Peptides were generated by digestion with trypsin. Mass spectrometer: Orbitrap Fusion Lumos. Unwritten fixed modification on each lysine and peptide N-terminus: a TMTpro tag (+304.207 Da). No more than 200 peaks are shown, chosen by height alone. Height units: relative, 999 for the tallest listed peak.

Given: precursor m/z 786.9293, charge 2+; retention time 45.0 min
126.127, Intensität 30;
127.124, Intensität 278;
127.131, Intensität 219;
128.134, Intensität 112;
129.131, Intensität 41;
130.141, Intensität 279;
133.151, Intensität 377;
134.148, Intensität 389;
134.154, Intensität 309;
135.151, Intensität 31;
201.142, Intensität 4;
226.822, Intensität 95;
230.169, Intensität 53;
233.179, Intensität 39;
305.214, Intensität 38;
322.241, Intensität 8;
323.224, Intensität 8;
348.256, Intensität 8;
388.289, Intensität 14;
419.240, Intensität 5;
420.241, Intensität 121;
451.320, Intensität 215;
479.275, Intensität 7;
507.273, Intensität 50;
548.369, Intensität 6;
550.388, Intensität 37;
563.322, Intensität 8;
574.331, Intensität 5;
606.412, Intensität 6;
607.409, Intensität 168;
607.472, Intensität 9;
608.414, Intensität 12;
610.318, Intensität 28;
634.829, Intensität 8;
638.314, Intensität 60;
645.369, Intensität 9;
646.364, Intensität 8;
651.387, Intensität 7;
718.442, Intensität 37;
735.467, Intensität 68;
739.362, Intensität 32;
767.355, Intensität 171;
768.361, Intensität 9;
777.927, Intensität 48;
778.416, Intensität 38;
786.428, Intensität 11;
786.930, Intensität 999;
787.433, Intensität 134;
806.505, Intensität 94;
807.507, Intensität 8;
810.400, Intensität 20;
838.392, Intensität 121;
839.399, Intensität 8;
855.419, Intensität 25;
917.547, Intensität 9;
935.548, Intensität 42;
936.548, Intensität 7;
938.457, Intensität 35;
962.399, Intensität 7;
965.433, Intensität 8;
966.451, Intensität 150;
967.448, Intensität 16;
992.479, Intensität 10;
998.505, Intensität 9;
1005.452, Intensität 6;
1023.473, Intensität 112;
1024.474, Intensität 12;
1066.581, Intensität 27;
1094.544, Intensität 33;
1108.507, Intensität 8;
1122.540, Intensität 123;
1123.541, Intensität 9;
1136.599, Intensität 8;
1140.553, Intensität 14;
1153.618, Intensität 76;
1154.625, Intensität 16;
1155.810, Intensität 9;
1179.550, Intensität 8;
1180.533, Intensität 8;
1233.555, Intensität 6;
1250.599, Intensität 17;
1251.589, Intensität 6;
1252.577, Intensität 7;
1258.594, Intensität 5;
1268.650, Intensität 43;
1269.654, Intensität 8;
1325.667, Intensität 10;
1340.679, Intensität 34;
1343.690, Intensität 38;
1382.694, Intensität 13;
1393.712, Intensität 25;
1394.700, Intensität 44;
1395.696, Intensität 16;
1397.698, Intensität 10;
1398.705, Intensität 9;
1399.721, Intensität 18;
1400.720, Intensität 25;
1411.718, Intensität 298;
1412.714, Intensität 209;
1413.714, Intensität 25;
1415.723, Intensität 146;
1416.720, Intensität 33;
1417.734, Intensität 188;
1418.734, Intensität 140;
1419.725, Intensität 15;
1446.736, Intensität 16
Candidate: DSMEAQGVK (confidence 0.99)
Chemical formula: C54[13C]14H115N13[15N]4O22S | Calculated mass: 1571.8474 Da | Cleavages seen: 8 of 8 | Stretches of unproven order: none
Assignments: 451.320 -> y1, 550.388 -> y2, 607.409 -> y3, 735.467 -> y4, 806.505 -> y5, 935.548 -> y6, 1066.581 -> y7, 1153.618 -> y8, 420.241 -> b1, 507.273 -> b2, 638.314 -> b3, 767.355 -> b4, 838.392 -> b5, 966.451 -> b6, 1023.473 -> b7, 1122.540 -> b8, 718.442 -> y4-NH3, 1136.599 -> y8-NH3, 479.275 -> a2, 610.318 -> a3, 739.362 -> a4, 810.400 -> a5, 938.457 -> a6, 1094.544 -> a8, 777.927 -> prec-H2O++, 778.416 -> prec-NH3++, 786.930 -> prec++, 305.214 -> cleaved tag, 126.127 -> reporter, 127.124 -> reporter, 127.131 -> reporter, 128.134 -> reporter, 129.131 -> reporter, 130.141 -> reporter, 133.151 -> reporter, 134.148 -> reporter, 134.154 -> reporter, 135.151 -> reporter, 608.414 -> y3 isotope, 768.361 -> b4 isotope, 787.433 -> prec++ isotope, 807.507 -> y5 isotope, 839.399 -> b5 isotope, 936.548 -> y6 isotope, 967.448 -> b6 isotope, 1024.474 -> b7 isotope, 1123.541 -> b8 isotope, 1154.625 -> y8 isotope